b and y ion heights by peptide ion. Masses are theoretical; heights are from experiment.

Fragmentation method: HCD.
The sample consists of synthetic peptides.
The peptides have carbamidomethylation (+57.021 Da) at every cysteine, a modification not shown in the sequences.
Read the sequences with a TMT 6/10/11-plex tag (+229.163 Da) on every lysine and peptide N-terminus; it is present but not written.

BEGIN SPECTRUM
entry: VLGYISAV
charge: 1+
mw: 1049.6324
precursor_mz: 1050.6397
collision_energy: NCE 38
Peak m/z,relative abundance (%),ion
189.123,1,y2
276.155,1,y3
329.239,100,b1
442.323,46,b2
499.344,91,b3
662.407,64,b4
775.492,16,b5
862.524,10,b6
933.561,2,b7
END SPECTRUM

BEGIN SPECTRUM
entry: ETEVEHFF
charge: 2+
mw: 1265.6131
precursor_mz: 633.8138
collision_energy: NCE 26
Peak m/z,relative abundance (%),ion
313.155,10,y2
450.214,7,y3
477.740,100,b6 2+
551.274,51,b7 2+
579.256,1,y4
589.303,3,b3
688.371,5,b4
817.414,29,b5
954.473,8,b6
END SPECTRUM

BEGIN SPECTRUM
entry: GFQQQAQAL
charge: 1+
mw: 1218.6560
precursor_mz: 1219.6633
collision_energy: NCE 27
Peak m/z,relative abundance (%),ion
287.192,3,b1
434.260,13,b2
530.293,1,y5
562.319,33,b3
658.352,1,y6
690.377,46,b4
786.410,2,y7
818.436,73,b5
889.473,76,b6
933.479,1,y8
1017.531,100,b7
1088.569,89,b8
END SPECTRUM

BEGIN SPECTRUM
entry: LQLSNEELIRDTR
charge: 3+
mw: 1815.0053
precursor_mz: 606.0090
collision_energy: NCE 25
Peak m/z,relative abundance (%),ion
276.167,52,y2
387.235,2,y6 2+
451.756,3,y7 2+
770.930,100,b11 2+
821.454,1,b12 2+
914.514,1,b6
1043.557,1,b7
END SPECTRUM

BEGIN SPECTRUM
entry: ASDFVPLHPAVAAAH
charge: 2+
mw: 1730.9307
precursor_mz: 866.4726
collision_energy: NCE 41
Peak m/z,relative abundance (%),ion
156.077,53,y1
227.114,18,y2
298.151,9,y3
301.207,12,b1
369.188,9,y4
388.239,7,b2
468.257,3,y5
503.266,100,b3
539.294,1,y6
548.803,16,b8 2+
597.329,6,b9 2+
632.848,8,b10 2+
636.346,6,y7
650.335,84,b4
682.382,3,b11 2+
717.901,1,b12 2+
749.403,100,b5
846.456,21,b6
959.540,49,b7
1096.599,5,b8
END SPECTRUM

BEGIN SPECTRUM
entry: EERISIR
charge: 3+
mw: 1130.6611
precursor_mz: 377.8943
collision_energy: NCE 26
Peak m/z,relative abundance (%),ion
175.119,23,y1
322.682,15,b3 2+
322.714,23,y5 2+
359.213,46,b1
375.235,38,y3
387.235,100,y6 2+
422.740,23,b5 2+
479.282,15,b6 2+
488.319,15,y4
END SPECTRUM

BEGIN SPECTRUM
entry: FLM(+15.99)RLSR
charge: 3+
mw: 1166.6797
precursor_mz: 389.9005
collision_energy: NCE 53
Peak m/z,relative abundance (%),ion
175.119,100,y1
262.151,54,y2
266.172,6,y4 2+
375.235,26,y3
377.239,72,b1
490.323,11,b2
497.291,3,b6 2+
END SPECTRUM